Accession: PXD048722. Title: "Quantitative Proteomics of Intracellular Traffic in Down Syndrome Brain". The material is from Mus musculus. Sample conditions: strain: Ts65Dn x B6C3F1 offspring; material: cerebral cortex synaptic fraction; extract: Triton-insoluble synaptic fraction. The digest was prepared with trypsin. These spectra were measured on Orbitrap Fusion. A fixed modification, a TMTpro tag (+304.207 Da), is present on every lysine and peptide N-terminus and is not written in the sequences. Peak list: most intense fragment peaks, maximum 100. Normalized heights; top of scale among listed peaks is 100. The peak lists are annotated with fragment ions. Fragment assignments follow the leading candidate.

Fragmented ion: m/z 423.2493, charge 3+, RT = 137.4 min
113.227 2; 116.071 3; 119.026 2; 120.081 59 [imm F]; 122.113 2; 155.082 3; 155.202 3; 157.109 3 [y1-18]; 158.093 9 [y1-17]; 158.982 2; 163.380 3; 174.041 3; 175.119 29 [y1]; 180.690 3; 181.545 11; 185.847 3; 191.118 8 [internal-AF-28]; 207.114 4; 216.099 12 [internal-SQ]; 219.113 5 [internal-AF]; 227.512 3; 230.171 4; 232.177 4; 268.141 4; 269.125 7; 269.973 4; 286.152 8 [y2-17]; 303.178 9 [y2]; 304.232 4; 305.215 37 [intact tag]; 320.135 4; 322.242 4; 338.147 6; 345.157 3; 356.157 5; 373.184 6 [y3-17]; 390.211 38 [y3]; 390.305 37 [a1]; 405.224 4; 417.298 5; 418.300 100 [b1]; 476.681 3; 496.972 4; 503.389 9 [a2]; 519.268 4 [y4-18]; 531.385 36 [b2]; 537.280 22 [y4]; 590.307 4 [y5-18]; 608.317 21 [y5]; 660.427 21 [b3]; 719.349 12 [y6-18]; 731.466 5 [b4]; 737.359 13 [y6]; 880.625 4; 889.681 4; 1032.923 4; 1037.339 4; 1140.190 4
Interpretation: LIEAFSQR
ID confidence: 0.99
PTMs: only the fixed ones | Matched intensity: 79% | Cleavages seen: 7 of 7 | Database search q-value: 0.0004